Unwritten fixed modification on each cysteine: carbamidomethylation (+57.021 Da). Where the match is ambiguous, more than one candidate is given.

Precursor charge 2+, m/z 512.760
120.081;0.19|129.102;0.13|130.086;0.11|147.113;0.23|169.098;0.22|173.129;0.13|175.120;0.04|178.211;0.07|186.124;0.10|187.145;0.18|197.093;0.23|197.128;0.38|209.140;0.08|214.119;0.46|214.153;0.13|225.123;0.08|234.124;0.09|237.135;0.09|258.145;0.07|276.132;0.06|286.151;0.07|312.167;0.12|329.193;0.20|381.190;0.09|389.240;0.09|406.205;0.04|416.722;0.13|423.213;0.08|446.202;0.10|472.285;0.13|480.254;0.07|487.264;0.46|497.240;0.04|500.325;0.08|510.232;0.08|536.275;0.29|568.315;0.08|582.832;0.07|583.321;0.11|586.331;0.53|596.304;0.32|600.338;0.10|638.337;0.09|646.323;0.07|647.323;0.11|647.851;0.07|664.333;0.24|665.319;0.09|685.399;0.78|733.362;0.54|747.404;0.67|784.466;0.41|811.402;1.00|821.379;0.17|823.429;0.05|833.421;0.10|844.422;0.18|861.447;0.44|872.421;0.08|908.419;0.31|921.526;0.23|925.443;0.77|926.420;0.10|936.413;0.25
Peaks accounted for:
ion	m/z
y1	147.11
y3	389.24
y4	536.28
y5	664.33
y6	811.40
y6++	406.21
y7	925.44
b2	214.12
y1-H2O	129.10
y1-NH3	130.09
y2-H2O	258.15
y5-CH4SO	600.34
y5-H2O	646.32
y6-CH4SO	747.40
y7-CH4SO	861.45
y7-NH3	908.42
b2-NH3	197.09
a2	186.12
immonium F	120.08
Leading candidate: VNFQM[+15.9949]LEK, very strong
Modified residues: oxidation on M5
Elemental formula: C45H73N11O14S
Backbone bonds with an ion: 6 of 7
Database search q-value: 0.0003
Organism: Trichoplusia ni
Measured neutral mass: 1023.505 Da

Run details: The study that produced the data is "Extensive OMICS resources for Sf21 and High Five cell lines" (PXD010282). Organisms in this study: Spodoptera frugiperda and Trichoplusia ni. Experimental condition: strain: High Five; material: cells; extract: tryptic peptides, high pH reversed-phase prefractionated; method: MaxQuant Andromeda peak list, HCD FTMS. enzyme=trypsin. Note that fragments of known charge are reported as if singly charged.